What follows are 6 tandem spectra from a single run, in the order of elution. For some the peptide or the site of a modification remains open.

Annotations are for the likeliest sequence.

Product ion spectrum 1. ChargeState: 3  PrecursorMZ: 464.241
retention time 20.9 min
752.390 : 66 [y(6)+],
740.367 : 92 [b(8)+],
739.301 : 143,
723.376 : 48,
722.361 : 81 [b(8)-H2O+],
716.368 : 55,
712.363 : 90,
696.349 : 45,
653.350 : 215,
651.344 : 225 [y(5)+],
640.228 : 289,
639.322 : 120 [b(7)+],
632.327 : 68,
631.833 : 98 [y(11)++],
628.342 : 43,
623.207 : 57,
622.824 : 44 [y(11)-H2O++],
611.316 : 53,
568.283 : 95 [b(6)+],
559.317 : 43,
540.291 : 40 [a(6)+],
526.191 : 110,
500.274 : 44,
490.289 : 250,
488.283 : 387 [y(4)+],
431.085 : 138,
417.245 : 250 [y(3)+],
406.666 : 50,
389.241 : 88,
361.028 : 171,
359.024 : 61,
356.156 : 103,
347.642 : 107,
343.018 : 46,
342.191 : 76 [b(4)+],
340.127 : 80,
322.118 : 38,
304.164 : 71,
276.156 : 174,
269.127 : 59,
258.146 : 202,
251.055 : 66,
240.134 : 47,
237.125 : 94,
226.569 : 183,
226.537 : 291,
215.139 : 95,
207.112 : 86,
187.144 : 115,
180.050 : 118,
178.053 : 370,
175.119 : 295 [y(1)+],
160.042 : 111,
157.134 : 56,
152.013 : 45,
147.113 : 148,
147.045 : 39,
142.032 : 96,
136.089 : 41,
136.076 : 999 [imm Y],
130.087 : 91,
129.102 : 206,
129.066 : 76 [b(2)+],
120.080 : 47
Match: GAGRPEATYAVE(me)R (medium)

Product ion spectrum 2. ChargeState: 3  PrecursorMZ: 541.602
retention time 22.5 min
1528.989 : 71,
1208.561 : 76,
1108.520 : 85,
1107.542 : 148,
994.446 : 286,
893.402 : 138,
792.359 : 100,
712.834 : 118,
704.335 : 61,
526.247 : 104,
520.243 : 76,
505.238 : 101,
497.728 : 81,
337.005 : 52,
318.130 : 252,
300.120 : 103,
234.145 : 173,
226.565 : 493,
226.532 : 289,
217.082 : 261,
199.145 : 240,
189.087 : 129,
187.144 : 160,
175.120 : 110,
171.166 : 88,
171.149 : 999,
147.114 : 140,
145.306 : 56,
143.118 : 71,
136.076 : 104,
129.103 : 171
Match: no confident match

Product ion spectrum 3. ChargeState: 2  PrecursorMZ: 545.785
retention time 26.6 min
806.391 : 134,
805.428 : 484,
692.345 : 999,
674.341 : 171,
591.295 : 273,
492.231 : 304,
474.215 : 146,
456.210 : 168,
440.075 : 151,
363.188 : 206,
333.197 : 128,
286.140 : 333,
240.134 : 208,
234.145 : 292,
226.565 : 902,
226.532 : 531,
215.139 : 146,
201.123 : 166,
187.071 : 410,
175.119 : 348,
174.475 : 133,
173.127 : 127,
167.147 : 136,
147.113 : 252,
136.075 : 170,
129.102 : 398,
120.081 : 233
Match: unknown

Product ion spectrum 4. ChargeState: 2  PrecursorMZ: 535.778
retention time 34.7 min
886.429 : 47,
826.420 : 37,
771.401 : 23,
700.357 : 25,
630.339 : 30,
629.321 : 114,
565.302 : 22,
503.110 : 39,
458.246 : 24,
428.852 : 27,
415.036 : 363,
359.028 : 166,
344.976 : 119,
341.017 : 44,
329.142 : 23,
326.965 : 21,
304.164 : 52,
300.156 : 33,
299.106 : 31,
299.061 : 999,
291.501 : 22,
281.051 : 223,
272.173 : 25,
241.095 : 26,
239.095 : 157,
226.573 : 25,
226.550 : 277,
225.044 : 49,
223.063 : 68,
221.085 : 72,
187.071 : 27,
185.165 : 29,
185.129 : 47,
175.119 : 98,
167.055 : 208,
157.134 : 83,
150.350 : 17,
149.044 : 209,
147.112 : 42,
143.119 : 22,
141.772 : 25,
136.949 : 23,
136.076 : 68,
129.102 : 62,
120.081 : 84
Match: unknown

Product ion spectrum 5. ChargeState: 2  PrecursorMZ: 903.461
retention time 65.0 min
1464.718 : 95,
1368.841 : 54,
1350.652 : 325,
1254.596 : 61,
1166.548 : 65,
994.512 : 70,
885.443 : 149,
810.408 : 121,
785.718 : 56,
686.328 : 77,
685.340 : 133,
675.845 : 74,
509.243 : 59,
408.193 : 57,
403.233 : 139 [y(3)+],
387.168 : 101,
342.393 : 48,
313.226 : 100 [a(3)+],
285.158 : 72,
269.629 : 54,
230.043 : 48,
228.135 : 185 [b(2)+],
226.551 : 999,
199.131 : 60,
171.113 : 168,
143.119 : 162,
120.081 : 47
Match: LNLGGN(deam)VRAAYGTDEVR (very low) or LN(deam)LGGNVRAAYGTDEVR (very low)

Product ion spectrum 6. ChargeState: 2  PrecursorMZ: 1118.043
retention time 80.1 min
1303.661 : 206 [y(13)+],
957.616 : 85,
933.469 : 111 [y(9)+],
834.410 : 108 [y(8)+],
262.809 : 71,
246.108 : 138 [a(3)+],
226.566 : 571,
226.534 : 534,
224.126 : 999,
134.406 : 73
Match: SGETEDVTIADLAVATNCGQIK (low)

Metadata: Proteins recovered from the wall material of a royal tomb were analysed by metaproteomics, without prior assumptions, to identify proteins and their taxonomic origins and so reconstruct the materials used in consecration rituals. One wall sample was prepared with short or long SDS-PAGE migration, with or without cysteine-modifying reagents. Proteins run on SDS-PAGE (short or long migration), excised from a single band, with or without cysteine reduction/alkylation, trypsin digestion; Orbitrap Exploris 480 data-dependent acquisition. Sample details: material: tomb wall material. Digestion protease: trypsin. These are HCD spectra acquired on Orbitrap Exploris 480.